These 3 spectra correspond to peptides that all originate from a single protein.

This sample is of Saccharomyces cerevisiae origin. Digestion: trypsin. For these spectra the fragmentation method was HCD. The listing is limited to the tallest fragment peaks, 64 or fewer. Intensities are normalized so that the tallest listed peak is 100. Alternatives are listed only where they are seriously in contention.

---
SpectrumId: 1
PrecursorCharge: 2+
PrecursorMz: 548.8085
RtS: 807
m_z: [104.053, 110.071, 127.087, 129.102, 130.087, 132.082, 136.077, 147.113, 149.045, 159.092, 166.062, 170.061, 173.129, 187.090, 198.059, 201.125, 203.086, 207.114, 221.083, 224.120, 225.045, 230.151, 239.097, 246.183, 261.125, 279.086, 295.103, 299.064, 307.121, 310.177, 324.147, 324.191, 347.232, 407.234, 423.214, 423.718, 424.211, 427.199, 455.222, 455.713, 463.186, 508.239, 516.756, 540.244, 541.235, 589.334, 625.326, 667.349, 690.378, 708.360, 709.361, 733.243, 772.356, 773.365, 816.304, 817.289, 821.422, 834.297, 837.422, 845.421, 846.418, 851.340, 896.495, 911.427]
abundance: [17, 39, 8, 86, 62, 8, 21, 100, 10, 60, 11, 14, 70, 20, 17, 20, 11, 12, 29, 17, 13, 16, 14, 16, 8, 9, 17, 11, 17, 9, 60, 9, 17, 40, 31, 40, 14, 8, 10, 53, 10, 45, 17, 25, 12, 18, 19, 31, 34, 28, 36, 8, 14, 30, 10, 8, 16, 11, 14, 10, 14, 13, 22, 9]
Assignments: 147.113 y1 +K, 310.177 y2 +Y, 407.234 y3 +P, 667.349 y5 +PY, 896.495 y7 +TK, 201.125 b2 +SI, 690.378 b6, 129.102 y1-H2O, 130.087 y1-NH3, 173.129 a2, 136.077 imm Y
Candidates, best first: {"SITKPYPYK": "98%"}

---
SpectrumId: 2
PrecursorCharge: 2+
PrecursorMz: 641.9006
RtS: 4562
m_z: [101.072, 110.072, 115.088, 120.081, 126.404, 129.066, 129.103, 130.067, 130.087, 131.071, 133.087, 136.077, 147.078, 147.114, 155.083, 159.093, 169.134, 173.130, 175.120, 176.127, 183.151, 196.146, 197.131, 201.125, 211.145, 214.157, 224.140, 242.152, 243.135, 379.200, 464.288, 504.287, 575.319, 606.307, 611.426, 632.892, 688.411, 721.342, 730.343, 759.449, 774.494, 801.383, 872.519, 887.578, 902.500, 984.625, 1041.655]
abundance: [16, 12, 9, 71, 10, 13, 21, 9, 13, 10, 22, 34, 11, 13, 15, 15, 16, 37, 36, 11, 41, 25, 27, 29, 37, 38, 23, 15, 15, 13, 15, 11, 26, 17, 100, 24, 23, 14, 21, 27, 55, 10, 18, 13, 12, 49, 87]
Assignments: 175.120 y1 +R, 611.426 y5, 774.494 y6 +Y, 887.578 y7 +L, 984.625 y8 +P, 1041.655 y9 +G, 242.152 b2 +QL, 224.140 b2-H2O, 379.200 b4-NH3, 101.072 a1, 214.157 a2, 632.892 precursor-H2O^2+, 155.083 int. GP, 183.151 int. PL-CO, 211.145 int. PL, 136.077 imm Y
Candidates, best first: {"QLGPLYPILLR": "99%"}

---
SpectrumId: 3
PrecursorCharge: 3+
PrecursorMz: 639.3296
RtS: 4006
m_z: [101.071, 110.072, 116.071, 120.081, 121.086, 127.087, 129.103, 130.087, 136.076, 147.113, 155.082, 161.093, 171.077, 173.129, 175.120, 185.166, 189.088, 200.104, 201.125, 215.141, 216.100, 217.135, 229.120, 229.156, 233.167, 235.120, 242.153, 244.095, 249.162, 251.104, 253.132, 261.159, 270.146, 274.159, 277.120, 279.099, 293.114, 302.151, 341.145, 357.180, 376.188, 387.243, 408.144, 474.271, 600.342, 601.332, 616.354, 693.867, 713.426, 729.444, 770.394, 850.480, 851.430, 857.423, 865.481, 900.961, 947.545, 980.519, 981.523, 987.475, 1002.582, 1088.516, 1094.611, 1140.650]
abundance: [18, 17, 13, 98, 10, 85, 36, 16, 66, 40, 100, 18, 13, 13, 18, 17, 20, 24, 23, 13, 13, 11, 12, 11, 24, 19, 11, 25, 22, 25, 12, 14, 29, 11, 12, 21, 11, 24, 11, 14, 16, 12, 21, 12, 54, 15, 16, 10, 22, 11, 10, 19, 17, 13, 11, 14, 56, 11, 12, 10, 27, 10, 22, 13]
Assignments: 147.113 y1 +K, 600.342 y5, 713.426 y6 +L, 850.480 y7 +H, 947.545 y8 +P, 474.271 y8^2+, 1094.611 y9 +F, 693.867 y11^2+ +YE, 155.082 b2 +GP, 302.151 b3 +F, 129.103 y1-H2O, 130.087 y1-NH3, 127.087 a2, 274.159 a3, 201.125 int. ID-CO, 216.100 int. NE-CO, 229.120 int. ID, 233.167 int. FI-CO, 235.120 int. PH, 244.095 int. NE, 251.104 int. DY-CO, 261.159 int. FI, 277.120 int. EF, 279.099 int. DY, 293.114 int. YE, 341.145 int. PNE, 357.180 int. NEL, 376.188 int. FID, 408.144 int. DYE, 110.072 imm H, 120.081 imm F, 136.076 imm Y, 121.086 imm F M+1
Candidates, best first: {"GPFIDYEFPHLPNELK": "99%"}

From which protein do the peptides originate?
Cytochrome c mitochondrial import factor CYC2 (CYC2, P38909).

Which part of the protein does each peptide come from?
GPFIDYEFPHLPNELK (176-191), QLGPLYPILLR (259-269), SITKPYPYK (298-306).

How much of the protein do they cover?
They cover 10% of the protein, 36 of its 366 residues.